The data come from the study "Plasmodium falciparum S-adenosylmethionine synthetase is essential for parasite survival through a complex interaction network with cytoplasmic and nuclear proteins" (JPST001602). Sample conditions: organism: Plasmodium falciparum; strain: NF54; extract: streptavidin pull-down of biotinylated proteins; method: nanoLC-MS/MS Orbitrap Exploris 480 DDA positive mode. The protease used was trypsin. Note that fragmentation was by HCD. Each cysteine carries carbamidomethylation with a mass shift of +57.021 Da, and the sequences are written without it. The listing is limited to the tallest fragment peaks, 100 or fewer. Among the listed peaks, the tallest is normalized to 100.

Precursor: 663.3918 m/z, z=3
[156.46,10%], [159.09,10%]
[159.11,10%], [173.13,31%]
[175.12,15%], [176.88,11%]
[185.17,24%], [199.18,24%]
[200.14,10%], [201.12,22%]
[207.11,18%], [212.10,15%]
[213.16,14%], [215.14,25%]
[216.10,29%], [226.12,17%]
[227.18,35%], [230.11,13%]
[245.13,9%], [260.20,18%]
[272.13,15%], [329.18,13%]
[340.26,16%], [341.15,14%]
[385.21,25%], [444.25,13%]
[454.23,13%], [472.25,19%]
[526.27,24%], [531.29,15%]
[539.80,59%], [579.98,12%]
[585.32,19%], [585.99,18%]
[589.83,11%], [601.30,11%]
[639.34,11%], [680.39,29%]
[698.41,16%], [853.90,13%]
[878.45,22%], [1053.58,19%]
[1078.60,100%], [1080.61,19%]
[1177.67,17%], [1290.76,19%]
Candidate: LSN(deam)GVLIIVPQTLIHNQK (high, 85%); alternatively another sequence or form (very low, 15%)
Chemical formula: C90H154N24O26; Precursor error: +3.5 ppm; Intensity explained: 67%; Bond coverage: 7 of 17; Measured neutral mass: 1987.154 Da
Fragment matches: 173.13 is a2+; 185.17 is internal-VL-CO; 199.18 is internal-LI-CO; 201.12 is b2+; 212.10 is internal-QT-H2O; 213.16 is internal-VL; 215.14 is internal-TL; 226.12 is internal-PQ; 227.18 is internal-LI; 230.11 is internal-QT; 272.13 is internal-N(deam)GV; 340.26 is internal-LII; 385.21 is internal-N(deam)GVL; 444.25 is a5+; 454.23 is b5-H2O+; 472.25 is b5+; 526.27 is y4+; 531.29 is y9-NH3++; 539.80 is y9++; 585.32 is b6+; 680.39 is b7-H2O+; 698.41 is b7+; 1078.60 is y9+; 1177.67 is y10+; 1290.76 is y11+